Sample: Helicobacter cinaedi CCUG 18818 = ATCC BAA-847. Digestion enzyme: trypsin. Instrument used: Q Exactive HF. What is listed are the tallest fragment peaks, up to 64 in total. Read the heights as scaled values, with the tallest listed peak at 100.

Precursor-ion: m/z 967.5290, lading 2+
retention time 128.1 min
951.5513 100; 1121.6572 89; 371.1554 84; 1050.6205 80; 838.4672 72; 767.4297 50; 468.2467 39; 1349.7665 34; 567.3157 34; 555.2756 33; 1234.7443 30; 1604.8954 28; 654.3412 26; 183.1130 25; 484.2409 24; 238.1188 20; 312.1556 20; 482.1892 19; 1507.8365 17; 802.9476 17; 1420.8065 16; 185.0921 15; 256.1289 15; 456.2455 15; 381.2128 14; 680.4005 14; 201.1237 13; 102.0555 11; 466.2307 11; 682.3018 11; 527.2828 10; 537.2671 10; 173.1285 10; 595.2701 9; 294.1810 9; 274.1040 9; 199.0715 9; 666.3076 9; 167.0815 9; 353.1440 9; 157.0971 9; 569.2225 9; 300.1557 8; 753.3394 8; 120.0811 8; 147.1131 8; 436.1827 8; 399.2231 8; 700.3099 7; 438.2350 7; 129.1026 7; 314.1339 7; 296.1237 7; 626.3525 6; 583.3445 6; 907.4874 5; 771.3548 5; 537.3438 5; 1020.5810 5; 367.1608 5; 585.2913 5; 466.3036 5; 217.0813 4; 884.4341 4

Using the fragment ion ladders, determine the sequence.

The precursor, m/z 967.5290 with charge state 2+, has neutral mass 1933.043 Da.

Start at 19.018 (water plus a proton) and follow the y series from the C-terminus:
y1 147.1131: +128.0953 = K
y2 294.1810: +147.0679 = F
y3 381.2128: +87.0318 = S
y4 468.2467: +87.0339 = S
y5 567.3157: +99.0690 = V
y6 680.4005: +113.0848 = L/I
y7 767.4297: +87.0292 = S
y8 838.4672: +71.0375 = A
y9 951.5513: +113.0841 = L/I
y10 1050.6205: +99.0692 = V
y11 1121.6572: +71.0367 = A
y12 1234.7443: +113.0871 = L/I
y13 1349.7665: +115.0222 = D
y14 1420.8065: +71.0400 = A
y15 1507.8365: +87.0300 = S
y16 1604.8954: +97.0589 = P
Delta mass, final y ion to intact peptide (MH+): 329.16 = residues not identified by this step

For the b series, read from the N-terminus and start from a proton (1.007):
b2 201.1237: +200.1164 = possibly L/I + S, or T + V
b 585.2913: +384.1676 = residues not identified by this step
b 700.3099: +115.0186 = D
b 884.4341: +184.1242 = possibly A + L/I

b 201.1237 plus y 1604.8954 differs from the neutral mass plus two protons by 129.04 = E

Together the steps give [200.1164]EPSADLAVLASLVSSFK, with each open stretch written as its mass. Mass does not tell L from I, so L stands for either.

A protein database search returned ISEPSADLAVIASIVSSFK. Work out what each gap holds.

The gap of 200.1164 is IS, calculated 200.116.
The whole peptide comes to 1933.041 Da, against 1933.043 measured.

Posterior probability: 0.99
Ions assigned: 102.0555 E immonium | 120.0811 F immonium | 129.1026 y1-H2O | 147.1131 y1 | 157.0971 int PS-CO | 167.0815 int PS-H2O | 173.1285 a2 | 183.1130 b2-H2O | 185.0921 int PS | 199.0715 int SE-H2O | 201.1237 b2 | 217.0813 int SE | 238.1188 int PSA-H2O | 256.1289 int PSA | 274.1040 int SAD | 294.1810 y2 | 296.1237 int SEP-H2O | 300.1557 int ADL | 312.1556 b3-H2O | 314.1339 int SEP | 371.1554 int PSAD | 381.2128 y3 | 399.2231 int DLAV | 468.2467 y4 | 484.2409 int PSADL | 555.2756 int PSADLA | 567.3157 y5 | 585.2913 b6 | 680.4005 y6 | 682.3018 b7-H2O | 700.3099 b7 | 767.4297 y7 | 802.9476 y16++ | 838.4672 y8 | 884.4341 b9 | 951.5513 y9 | 1050.6205 y10 | 1121.6572 y11 | 1234.7443 y12 | 1349.7665 y13 | 1420.8065 y14 | 1507.8365 y15 | 1604.8954 y16